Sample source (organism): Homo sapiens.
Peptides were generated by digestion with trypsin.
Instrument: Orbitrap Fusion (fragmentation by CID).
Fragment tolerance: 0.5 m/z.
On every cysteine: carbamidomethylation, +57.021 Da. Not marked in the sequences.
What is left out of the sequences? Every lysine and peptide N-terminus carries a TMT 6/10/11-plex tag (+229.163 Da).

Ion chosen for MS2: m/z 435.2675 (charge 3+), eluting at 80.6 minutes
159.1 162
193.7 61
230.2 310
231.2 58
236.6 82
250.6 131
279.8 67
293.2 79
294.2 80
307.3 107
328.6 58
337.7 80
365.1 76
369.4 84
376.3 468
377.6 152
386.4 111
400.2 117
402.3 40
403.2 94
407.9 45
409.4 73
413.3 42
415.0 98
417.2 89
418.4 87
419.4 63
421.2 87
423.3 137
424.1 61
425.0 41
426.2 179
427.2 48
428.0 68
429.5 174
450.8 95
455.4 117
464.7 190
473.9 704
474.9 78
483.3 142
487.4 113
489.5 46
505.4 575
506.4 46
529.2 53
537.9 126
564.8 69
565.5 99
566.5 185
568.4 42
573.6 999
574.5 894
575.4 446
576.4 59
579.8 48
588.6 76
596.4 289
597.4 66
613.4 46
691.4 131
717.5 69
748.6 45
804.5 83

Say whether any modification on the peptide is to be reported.
No, nothing to report.

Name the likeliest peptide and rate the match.
#1 EDLVLEK (95%)

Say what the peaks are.
376.3 [y1], 400.2 [b5(2+)], 429.5 [prec-18(3+)], 487.4 [y2-18], 505.4 [y2], 506.4 [y2 iso1], 717.5 [y4]

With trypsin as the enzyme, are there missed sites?
There are none.